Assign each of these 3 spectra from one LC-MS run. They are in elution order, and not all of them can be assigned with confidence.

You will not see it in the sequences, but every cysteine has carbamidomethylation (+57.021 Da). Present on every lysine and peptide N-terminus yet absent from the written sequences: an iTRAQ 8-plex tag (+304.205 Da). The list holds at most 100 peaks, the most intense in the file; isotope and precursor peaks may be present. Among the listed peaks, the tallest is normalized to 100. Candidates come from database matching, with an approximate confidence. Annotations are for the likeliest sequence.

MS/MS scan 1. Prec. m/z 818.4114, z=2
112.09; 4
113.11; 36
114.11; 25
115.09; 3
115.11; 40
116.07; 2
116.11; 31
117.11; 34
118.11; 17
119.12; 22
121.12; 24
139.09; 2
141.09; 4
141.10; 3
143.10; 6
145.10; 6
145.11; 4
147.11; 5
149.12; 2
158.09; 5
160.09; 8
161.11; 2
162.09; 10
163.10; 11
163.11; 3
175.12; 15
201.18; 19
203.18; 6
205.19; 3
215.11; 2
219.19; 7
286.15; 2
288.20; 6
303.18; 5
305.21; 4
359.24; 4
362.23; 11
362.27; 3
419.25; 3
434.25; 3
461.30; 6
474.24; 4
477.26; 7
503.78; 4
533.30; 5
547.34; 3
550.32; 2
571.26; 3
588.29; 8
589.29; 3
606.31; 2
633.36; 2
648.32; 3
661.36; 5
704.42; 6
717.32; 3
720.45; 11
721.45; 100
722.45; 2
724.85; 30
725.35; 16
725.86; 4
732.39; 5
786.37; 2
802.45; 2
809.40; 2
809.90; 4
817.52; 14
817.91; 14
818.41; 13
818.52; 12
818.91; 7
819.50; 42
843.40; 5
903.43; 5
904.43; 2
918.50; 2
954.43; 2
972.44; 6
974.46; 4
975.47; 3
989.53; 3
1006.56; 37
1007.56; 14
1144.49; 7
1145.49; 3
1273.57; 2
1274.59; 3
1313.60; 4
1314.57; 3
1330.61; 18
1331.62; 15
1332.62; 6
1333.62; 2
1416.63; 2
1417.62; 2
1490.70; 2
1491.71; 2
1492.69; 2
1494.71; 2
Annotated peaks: 175.12: y1 +R, 303.18: y3 +AG, 474.24: y5 +GN, 588.29: y6 +N, 717.32: y7 +E, 903.43: y9 +SV, 974.46: y10 +A, 1273.57: y13 +GNQ, 362.23: b1 +G, 419.25: b2 +G, 533.30: b3 +N, 661.36: b4 +Q, 732.39: b5 +A, 918.50: b7 +SV, 158.09: y1-NH3, 215.11: y2-NH3, 286.15: y3-NH3, 571.26: y6-NH3, 633.36: a4, 809.40: precursor-NH3++, 817.91: precursor++, 112.09: Imm-R-NH3, 113.11: reporter, 114.11: reporter, 115.11: reporter, 116.11: reporter, 117.11: reporter, 118.11: reporter, 119.12: reporter, 121.12: reporter, 589.29: y6 isotope, 809.90: precursor-NH3++ isotope, 818.41: precursor++ isotope, 818.91: precursor++ 2nd isotope, 904.43: y9 isotope, 975.47: y10 isotope
Likeliest peptide: GGNQASVENGNAGR at M+1 (99%)
Chemical formula: C57[13C]7H107N24[15N]O25 | Theoretical neutral mass: 1633.8075 Da

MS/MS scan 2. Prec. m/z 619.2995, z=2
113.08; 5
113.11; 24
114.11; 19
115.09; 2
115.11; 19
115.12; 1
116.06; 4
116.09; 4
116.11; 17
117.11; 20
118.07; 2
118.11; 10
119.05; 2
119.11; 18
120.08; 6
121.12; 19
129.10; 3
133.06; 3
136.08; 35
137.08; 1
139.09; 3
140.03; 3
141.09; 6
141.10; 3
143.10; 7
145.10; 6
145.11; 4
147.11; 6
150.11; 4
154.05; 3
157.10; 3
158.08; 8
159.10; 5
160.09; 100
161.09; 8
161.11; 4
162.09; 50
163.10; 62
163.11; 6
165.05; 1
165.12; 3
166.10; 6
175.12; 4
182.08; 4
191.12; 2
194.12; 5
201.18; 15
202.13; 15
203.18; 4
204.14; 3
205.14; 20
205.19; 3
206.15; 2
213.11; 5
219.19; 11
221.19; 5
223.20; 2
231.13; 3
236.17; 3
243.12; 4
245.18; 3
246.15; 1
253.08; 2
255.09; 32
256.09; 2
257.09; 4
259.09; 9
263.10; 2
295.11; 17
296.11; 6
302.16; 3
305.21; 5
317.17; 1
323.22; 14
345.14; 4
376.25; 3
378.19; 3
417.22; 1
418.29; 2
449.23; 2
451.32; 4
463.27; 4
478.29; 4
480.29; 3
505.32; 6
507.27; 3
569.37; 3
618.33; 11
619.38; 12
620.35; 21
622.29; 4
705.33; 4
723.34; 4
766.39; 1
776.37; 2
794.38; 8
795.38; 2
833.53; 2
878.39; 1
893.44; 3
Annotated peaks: 182.08: y1 +Y, 345.14: y2 +Y, 507.27: b2 +SD, 622.29: b3 +D, 723.34: b4 +T, 794.38: b5 +A, 893.44: b6 +V, 705.33: b4-H2O, 776.37: b5-H2O, 136.08: Imm-Y, 305.21: tag ion, 113.11: reporter, 114.11: reporter, 115.11: reporter, 115.12: reporter, 116.11: reporter, 117.11: reporter, 118.11: reporter, 119.11: reporter, 121.12: reporter, 137.08: Imm-Y isotope, 795.38: b5 isotope
Likeliest peptide: SDDTAVYY (80%)

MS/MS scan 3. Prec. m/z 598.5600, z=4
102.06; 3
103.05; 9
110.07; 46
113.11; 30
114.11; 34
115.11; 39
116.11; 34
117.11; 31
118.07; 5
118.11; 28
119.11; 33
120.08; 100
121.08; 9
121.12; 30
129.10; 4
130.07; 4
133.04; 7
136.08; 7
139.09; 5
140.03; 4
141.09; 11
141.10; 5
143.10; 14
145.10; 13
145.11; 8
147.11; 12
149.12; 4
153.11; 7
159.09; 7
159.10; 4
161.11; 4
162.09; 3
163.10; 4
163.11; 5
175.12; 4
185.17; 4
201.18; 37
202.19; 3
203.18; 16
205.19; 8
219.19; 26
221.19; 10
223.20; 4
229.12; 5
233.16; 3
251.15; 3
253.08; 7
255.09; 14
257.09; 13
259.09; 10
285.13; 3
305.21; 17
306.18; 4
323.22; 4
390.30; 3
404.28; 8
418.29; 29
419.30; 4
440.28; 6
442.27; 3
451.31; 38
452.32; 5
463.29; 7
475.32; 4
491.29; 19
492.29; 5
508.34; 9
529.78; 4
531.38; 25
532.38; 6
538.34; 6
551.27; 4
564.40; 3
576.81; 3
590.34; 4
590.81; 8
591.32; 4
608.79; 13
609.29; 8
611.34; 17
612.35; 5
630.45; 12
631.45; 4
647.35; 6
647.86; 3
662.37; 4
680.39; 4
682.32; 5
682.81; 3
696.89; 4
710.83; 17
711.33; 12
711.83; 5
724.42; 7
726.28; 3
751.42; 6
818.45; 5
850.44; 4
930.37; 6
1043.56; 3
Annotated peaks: 451.31: y1 +K, 611.34: y2 +C, 306.18: y2++, 724.42: y3 +L, 491.29: b1 +W, 850.44: b4 +PFD, 551.27: b6++ +HN, 608.79: b7++ +D, 682.32: b8++ +F, 710.83: b9++ +G, 463.29: a1, 726.28: int(PFDHND), 110.07: Imm-H, 133.04: Imm-C(cam), 159.09: Imm-W, 305.21: tag ion, 113.11: reporter, 114.11: reporter, 115.11: reporter, 116.11: reporter, 117.11: reporter, 118.11: reporter, 119.11: reporter, 121.12: reporter, 452.32: y1 isotope, 492.29: b1 isotope, 609.29: b7++ isotope, 612.35: y2 isotope, 682.81: b8++ isotope, 711.33: b9++ isotope, 711.83: b9++ 2nd isotope
Likeliest peptide: WPFDHNDFGVFLCK at M+1 (99%)
Chemical formula: C99[13C]14H160N26[15N]2O27S | Theoretical neutral mass: 2389.2139 Da

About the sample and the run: Sample: Homo sapiens. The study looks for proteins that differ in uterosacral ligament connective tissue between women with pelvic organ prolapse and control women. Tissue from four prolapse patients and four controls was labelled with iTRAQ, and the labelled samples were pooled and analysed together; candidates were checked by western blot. The sample: material: uterosacral ligament connective tissue. Enzyme used for proteolysis: trypsin. Measurements were performed with Q Exactive as the instrument.